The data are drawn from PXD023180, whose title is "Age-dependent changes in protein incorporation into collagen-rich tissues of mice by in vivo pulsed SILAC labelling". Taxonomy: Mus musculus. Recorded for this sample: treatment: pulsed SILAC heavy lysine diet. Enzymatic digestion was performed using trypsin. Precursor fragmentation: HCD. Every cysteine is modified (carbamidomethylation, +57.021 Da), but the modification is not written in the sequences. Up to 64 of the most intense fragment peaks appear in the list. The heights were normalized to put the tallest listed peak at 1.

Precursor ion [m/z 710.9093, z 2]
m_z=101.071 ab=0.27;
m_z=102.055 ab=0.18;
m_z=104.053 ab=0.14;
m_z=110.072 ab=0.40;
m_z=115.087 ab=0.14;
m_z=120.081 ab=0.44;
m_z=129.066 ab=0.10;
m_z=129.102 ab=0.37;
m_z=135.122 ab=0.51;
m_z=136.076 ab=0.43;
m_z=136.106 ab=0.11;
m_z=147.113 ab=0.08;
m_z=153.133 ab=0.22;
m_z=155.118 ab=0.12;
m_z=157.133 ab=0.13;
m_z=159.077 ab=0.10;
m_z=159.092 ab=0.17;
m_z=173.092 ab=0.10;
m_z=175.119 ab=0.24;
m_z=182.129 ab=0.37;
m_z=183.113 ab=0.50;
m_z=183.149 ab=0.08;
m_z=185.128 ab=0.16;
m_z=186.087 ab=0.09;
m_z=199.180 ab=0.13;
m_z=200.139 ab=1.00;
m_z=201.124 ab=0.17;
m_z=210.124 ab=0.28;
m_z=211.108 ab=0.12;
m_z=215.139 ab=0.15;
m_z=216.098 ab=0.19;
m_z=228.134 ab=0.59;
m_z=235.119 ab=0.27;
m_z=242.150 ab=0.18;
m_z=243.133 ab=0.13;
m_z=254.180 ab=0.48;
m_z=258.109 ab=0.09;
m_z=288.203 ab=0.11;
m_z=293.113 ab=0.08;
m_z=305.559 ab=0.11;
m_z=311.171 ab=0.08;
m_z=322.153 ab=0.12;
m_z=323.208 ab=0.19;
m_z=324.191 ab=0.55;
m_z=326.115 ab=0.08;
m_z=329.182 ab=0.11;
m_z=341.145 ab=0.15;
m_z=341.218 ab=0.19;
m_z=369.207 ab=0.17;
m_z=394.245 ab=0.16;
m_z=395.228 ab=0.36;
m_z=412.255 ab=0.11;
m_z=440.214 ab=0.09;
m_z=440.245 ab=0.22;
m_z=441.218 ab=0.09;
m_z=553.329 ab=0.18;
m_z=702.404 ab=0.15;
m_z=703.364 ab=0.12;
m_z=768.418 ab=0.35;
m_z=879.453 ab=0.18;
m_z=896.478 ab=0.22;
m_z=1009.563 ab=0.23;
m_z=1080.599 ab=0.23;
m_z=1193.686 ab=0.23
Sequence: QVLALQSQLADTK[Label:13C(6)]
Confidence in the match: very strong, 99%
Alternatives: none in contention
Mods: a heavy SILAC label on K13
Theoretical neutral mass: 1419.8029 Da
Cleavages seen: 10 of 12
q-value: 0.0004
Protein match: Myosin-10 (Myh10, Q61879)
Position in protein: 1365-1377
Organism: Mus musculus
Precursor neutral mass: 1419.804 Da
Ions assigned: a2 200.139, b2 228.134, b3-NH3 324.191, y1-H2O 135.122, y2 254.180, b4-NH3 395.228, y7 768.418, b2-H2O 210.124, a1 101.071, y9 1009.563, y11 1193.686, y10 1080.599, y8 896.478, y4 440.245, y1 153.133, b3 341.218, internal QS 216.098, b3-H2O 323.208, y8-NH3 879.453, internal LQ 242.150, y5 553.329, y3 369.207, b4-H2O 394.245, internal LA 185.128, internal LA-CO 157.133, b2-NH3 211.108, b4 412.255, internal LQS 329.182, y1-NH3 136.106, internal LQS-H2O 311.171